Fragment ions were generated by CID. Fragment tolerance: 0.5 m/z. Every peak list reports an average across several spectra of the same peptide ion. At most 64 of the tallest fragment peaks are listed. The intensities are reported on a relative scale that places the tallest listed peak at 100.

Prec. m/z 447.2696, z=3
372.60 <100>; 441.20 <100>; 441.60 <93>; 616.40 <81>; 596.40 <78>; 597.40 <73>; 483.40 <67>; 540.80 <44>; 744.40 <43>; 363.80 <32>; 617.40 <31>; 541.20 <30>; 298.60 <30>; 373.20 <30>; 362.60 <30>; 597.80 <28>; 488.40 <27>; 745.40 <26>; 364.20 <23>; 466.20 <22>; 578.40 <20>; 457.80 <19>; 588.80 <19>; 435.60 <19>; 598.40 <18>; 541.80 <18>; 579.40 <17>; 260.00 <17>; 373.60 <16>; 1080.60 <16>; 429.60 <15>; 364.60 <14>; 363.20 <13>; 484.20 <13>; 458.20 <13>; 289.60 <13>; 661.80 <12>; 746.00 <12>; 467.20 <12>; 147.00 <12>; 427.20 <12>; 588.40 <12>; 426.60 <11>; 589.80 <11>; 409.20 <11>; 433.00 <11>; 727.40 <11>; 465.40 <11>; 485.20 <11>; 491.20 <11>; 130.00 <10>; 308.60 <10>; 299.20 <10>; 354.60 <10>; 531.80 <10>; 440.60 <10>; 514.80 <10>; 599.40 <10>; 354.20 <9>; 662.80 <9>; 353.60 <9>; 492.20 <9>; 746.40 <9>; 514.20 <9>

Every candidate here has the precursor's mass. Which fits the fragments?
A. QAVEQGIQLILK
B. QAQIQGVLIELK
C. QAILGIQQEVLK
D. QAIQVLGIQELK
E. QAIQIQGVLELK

Option C, QAILGIQQEVLK.

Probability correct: 0.99
Fragment annotation: y1 (147.00) | b6^2 (298.60) | b7^2 (362.60) | y6^2 (372.60) | b4-NH3 (409.20) | y7^2 (429.60) | precursor-H2O^3 (441.20) | y8^2 (457.80) | b5-H2O (465.40) | b5-NH3 (466.20) | b5 (483.40) | b5 M+1 (484.20) | y4 (488.40) | b9^2 (491.20) | y9^2 (514.80) | b10^2 (540.80) | b6-H2O (578.40) | b11-H2O^2 (588.40) | b6 (596.40) | y5 (616.40) | y5 M+1 (617.40) | y6 (744.40) | y6 M+1 (745.40) | b10 (1080.60)